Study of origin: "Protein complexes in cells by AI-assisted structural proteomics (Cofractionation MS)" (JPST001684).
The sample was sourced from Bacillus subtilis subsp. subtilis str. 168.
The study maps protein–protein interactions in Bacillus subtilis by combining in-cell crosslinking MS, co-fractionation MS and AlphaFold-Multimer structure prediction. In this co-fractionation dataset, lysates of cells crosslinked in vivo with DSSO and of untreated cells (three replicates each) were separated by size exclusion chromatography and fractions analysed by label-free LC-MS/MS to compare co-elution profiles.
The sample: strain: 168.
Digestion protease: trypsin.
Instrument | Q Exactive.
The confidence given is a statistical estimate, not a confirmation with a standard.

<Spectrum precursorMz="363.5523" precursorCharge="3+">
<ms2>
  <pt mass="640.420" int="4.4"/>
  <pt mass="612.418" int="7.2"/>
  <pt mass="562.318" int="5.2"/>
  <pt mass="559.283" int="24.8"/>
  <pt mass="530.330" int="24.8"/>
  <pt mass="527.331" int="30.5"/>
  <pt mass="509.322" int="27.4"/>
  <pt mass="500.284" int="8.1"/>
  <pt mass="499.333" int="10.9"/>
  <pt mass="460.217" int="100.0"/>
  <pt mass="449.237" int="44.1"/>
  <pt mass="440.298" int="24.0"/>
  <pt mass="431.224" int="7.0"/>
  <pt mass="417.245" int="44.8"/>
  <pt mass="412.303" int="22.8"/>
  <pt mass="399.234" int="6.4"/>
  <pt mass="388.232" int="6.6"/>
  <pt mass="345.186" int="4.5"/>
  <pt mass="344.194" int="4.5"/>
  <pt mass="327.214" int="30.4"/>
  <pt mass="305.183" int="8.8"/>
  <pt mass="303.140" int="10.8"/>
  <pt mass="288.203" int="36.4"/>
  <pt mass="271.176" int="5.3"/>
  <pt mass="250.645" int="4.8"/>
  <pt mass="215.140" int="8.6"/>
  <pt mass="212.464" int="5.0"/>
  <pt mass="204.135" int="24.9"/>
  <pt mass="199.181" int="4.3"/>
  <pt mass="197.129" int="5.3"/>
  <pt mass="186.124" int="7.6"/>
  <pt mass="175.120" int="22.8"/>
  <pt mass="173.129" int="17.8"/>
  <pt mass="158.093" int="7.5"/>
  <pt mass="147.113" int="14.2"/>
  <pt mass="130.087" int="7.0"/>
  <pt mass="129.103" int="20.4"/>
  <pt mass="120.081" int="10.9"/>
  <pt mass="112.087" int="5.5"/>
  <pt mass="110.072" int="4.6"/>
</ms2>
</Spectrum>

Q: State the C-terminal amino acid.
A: Lysine (K)

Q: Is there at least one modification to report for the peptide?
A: No.

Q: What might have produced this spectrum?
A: RLGISLSGTGK
ID confidence: 0.99

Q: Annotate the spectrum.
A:
112.09 immonium R-NH3
129.10 y1-H2O
130.09 y1-NH3
147.11 y1
186.12 y2-H2O
204.14 y2
305.18 y3
327.21 b3
344.19 y4-H2O
412.30 a4
431.22 y5-H2O
440.30 b4
449.24 y5
499.33 a5
509.32 b5-H2O
527.33 b5
562.32 y6
612.42 a6
640.42 b6

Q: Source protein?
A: Small ribosomal subunit protein uS4 (rpsD, P21466), residues 14 to 24.

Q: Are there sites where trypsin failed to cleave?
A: The sequence shows 1: after R1.

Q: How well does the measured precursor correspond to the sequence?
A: Calculated m/z 363.5523 implies an error of +0.1 ppm.

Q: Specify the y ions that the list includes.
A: y1, y2, y3, y5 and y6.